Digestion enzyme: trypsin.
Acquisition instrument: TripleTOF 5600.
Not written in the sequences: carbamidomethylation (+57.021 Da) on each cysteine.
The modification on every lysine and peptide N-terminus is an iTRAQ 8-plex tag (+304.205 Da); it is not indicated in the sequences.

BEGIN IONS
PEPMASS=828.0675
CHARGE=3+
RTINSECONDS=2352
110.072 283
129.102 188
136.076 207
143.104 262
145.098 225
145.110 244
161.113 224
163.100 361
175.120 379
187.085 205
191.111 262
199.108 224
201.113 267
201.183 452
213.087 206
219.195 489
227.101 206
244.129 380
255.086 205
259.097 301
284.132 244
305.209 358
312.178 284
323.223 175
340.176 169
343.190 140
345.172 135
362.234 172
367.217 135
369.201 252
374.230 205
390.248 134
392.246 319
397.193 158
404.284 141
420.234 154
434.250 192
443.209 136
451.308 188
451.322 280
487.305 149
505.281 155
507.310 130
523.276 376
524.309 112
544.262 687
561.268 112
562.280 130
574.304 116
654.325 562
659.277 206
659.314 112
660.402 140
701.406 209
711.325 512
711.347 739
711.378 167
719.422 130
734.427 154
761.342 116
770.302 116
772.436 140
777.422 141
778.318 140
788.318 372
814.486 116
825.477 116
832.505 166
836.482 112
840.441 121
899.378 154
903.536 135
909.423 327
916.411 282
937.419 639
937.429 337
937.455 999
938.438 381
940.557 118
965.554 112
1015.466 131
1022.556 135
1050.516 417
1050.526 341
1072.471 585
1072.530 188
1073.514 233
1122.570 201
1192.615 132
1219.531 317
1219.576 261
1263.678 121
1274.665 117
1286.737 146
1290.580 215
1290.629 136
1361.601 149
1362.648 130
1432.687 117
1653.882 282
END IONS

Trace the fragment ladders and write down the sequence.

The 3+ precursor ion, m/z 828.0675, has neutral mass 2481.181 Da.

y ladder from the C-terminus, baseline water + proton = 19.018:
y1 175.120: +156.102 = R
y2 312.178: +137.058 = H
y4 544.262: +232.084 = perhaps M + T (order unknown)
y? 1015.466: +471.204 = a stretch of undetermined residues
y? 1072.471: +57.005 = G
y? 1219.531: +147.060 = F
y? 1290.580: +71.049 = A
y? 1361.601: +71.021 = A
From the last y ion up to MH+: 1120.59 = a stretch of undetermined residues

b series, read from the N-terminus, beginning at a proton (1.007):
b1 392.246: +391.239 = S with the terminal +304.21
b2 523.276: +131.030 = M
b3 654.325: +131.049 = M
b4 711.347: +57.022 = G
b6 937.455: +226.108 = perhaps E + P (order unknown)
b7 1050.526: +113.071 = L/I
b9 1192.615: +142.089 = tentatively A + A

The complement of y 1361.601 lies 71.07 from b 1050.526: A

What the steps support is SMMG(226.108 Da)LAAAFG(471.204 Da)(232.084 Da)HR; they leave the rest open. L stands for leucine or isoleucine, which have the same mass.

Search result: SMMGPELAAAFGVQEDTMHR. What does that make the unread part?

- PE: calculated 226.095, observed 226.108
- VQED: calculated 471.197, observed 471.204
- TM: calculated 232.088, observed 232.084
Whole peptide: calculated 2481.176 Da, measured 2481.181.

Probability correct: 99%
Peak identities:
175.120	y1
312.178	y2
544.262	y4
916.411	y7
1015.466	y8
1072.471	y9
1219.531	y10
1290.580	y11
1361.601	y12
1432.687	y13
392.246	b1
523.276	b2
654.325	b3
711.347	b4
937.455	b6
1050.526	b7
1192.615	b9
899.378	y7-NH3
505.281	b2-H2O
110.072	Imm-H